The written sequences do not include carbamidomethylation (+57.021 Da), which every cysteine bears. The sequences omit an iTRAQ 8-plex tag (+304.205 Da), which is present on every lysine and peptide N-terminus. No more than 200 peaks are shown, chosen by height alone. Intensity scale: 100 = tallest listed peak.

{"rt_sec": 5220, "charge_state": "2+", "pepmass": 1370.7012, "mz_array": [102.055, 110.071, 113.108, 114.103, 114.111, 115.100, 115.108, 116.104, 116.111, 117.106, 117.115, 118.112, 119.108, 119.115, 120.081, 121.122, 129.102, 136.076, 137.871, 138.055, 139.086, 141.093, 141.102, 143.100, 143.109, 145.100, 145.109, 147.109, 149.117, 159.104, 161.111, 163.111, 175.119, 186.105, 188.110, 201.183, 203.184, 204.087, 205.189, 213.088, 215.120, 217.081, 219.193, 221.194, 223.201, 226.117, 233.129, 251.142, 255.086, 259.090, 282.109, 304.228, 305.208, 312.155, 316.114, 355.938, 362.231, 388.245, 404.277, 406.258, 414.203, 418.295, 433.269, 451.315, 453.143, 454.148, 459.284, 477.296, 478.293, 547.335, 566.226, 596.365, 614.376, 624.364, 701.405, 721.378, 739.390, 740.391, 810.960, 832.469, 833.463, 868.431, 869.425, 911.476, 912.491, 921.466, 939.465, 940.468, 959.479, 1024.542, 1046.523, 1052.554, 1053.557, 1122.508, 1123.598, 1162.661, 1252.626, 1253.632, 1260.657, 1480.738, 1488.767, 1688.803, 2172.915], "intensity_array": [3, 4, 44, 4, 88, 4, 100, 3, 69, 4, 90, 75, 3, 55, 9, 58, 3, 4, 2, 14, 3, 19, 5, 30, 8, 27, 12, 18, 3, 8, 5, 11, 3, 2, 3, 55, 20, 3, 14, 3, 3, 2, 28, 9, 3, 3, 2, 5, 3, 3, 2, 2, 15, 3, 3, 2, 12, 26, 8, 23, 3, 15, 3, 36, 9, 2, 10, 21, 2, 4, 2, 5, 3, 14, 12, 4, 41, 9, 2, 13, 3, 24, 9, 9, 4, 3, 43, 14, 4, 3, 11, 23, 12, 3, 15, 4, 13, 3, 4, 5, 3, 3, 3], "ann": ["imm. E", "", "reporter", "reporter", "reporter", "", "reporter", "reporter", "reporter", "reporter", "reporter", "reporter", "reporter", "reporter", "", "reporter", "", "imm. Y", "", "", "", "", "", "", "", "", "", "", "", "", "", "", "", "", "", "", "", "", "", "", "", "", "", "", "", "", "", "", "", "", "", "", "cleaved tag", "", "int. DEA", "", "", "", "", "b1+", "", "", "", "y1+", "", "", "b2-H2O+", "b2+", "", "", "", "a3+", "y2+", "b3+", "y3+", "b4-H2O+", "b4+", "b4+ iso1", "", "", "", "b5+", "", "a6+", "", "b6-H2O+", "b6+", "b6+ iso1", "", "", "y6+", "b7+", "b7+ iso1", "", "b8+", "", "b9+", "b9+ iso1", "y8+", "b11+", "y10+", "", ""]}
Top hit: TAFDEAIAELDTLSEESYK, 99%
Molecular formula: C107[13C]14H190N26[15N]2O43 | Monoisotopic mass: 2739.3952 Da | Precursor error: -2.7 ppm | Intensity explained: 66% | Cleavages seen: 14 of 18 | Measured neutral mass: 2739.388 Da

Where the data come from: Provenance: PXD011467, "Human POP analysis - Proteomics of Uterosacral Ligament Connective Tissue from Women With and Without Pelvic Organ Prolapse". Species: Homo sapiens. Recorded for this sample: material: uterosacral ligament connective tissue. Digestion enzyme: trypsin. Instrument: Q Exactive.